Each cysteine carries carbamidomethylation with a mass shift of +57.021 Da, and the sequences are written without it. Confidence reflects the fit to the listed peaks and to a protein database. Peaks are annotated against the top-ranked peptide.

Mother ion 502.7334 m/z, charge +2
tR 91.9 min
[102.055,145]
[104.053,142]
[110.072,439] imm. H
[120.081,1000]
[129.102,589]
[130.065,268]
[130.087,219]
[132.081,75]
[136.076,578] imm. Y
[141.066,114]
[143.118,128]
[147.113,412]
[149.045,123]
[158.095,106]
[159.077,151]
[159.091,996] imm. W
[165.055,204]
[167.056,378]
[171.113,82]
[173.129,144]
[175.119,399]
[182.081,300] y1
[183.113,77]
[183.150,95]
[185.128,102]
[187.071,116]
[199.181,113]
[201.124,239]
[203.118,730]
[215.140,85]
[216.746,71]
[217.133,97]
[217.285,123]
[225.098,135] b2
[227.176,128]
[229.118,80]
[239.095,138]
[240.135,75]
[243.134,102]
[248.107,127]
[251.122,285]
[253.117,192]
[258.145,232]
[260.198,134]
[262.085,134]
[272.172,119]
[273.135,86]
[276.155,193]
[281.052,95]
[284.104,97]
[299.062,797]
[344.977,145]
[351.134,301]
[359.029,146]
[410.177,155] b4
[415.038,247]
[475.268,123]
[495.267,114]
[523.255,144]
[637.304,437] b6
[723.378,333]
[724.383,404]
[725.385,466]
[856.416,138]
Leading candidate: HSQGINWY (80%) / anything else (20%)

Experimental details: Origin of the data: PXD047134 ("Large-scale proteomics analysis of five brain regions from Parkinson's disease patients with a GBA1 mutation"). Material from Homo sapiens was analysed. The sample: material: brain tissue; clinical group: control. Proteins were subjected to digestion with trypsin. MS instrument: Q Exactive HF | fragmentation: HCD.